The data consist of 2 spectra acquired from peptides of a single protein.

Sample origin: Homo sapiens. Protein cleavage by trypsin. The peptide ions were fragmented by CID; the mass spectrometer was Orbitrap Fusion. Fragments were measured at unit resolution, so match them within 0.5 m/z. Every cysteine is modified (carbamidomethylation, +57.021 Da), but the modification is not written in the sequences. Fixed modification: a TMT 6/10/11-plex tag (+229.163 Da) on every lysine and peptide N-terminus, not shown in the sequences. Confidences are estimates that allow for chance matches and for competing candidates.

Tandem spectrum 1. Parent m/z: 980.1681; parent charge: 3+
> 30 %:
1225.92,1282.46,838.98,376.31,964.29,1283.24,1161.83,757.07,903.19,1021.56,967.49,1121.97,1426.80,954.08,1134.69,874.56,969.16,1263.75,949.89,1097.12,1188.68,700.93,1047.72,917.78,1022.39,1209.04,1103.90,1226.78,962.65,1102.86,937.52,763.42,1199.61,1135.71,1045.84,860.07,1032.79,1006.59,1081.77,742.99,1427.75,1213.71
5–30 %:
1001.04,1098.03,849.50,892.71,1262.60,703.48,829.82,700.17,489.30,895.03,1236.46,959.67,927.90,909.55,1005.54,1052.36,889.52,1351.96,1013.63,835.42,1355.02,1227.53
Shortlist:
#1 IAAYDEEIQHLYEEMEQQIK (99%)
Peaks accounted for: 1225.92 b18(2+), 1282.46 b19(2+), 376.31 y1, 1161.83 b17(2+), 757.07 b11(2+), 903.19 y12(2+) or b13(2+), 1021.56 b7, 967.49 b14(2+), 1426.80 y9, 1134.69 y7 or b8, 874.56 y5, 1263.75 y8, 1022.39 b7 iso1, 763.42 b5, 1427.75 y9 iso1, 1262.60 b9, 489.30 y2, 959.67 y13(2+), 1005.54 y6, 1227.53 y17(2+)

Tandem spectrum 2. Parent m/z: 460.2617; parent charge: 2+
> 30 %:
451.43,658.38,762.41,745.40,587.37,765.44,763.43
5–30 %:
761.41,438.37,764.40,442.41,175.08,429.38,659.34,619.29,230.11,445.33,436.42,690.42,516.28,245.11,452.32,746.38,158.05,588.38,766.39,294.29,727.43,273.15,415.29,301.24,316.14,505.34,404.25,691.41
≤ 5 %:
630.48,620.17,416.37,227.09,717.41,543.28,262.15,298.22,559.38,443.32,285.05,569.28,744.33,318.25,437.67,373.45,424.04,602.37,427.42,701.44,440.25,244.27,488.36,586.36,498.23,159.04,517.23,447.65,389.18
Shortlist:
#1 ANTAASR (99%)
Peaks accounted for: 451.43 parent-H2O(2+), 658.38 b5, 745.40 b6, 587.37 b4, 175.08 y1, 659.34 b5 iso1, 619.29 y6, 516.28 b3, 245.11 y2-NH3, 746.38 b6 iso1, 158.05 y1-NH3, 588.38 b4 iso1, 727.43 b6-H2O, 273.15 a1, 415.29 b2, 301.24 b1, 316.14 y3-NH3, 505.34 y5, 404.25 y4, 620.17 y6 iso1, 717.41 a6, 262.15 y2, 559.38 a4, 569.28 b4-H2O, 602.37 y6-NH3, 498.23 b3-H2O, 517.23 b3 iso1

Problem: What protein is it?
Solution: EF-hand calcium-binding domain-containing protein 4B (CRACR2A, Q9BSW2).

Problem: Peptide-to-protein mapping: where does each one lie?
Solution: IAAYDEEIQHLYEEMEQQIK (226-245), ANTAASR (395-401).

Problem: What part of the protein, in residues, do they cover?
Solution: Out of 731 residues, 27; that is 4%.